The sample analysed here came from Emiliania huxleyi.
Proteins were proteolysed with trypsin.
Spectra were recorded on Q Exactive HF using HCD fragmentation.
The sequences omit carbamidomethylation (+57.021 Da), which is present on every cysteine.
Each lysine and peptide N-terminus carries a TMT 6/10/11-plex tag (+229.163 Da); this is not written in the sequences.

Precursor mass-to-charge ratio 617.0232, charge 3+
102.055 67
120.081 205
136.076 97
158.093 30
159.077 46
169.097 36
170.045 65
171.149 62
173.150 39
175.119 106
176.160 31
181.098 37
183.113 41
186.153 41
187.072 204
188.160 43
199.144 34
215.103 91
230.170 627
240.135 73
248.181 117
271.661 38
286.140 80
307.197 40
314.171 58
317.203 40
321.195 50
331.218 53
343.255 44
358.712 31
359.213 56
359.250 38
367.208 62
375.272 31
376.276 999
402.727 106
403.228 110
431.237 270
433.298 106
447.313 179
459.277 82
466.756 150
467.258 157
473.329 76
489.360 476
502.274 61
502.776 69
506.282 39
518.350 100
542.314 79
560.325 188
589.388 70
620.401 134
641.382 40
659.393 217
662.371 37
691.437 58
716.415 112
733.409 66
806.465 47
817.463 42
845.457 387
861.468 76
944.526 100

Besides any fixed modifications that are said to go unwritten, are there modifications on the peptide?
No, nothing to report.

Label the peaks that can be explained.
imm E = 102.055, internal GE-28 = 159.077, internal VV-28 = 171.149, internal GE = 187.072, internal VV = 199.144, internal VD = 215.103, intact tag = 230.170, internal VGE = 286.140, internal VVD = 314.171, b1 = 331.218, y1-17 = 359.250, y1 = 376.276, b2 = 459.277, y2 = 489.360, b3-18 = 542.314, b3 = 560.325, y3 = 620.401, b4-18 = 641.382, b4 = 659.393, y4 = 691.437, b5 = 716.415, y5 = 806.465, a6 = 817.463, b6 = 845.457, b7 = 944.526

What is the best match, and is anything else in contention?
TQTVGEVVDAMLK
Certainty: very strong, 99%
Next best: -

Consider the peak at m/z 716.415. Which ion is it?
Identity of m/z 716.415: b5 - the first 5 residues (TQTVG), charge 1+.